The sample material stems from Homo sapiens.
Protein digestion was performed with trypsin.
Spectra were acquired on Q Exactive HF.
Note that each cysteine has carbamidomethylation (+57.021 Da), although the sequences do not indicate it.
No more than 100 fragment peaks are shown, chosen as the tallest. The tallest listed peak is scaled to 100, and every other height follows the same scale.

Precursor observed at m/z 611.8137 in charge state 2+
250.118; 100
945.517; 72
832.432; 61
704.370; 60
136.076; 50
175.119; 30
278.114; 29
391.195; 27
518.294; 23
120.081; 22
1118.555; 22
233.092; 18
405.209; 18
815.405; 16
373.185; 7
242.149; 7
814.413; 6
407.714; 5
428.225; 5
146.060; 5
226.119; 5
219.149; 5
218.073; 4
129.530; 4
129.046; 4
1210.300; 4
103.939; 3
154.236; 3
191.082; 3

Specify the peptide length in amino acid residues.
9 residues in total.

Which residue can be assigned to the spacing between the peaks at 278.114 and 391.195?
Gap: 113.081 | Match: leucine or isoleucine (L/I) | Residue mass: 113.084

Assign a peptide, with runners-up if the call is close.
NYLQWLTER [99%]

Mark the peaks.
m/z 136.076: immonium Y
m/z 175.119: y(1)
m/z 242.149: int(LQ)
m/z 250.118: a(2)
m/z 278.114: b(2)
m/z 373.185: b(3)-H2O
m/z 391.195: b(3)
m/z 405.209: y(3)
m/z 407.714: y(6)-H2O^2
m/z 518.294: y(4)
m/z 704.370: y(5)
m/z 815.405: y(6)-NH3
m/z 832.432: y(6)
m/z 945.517: y(7)

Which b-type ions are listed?
b2 and b3.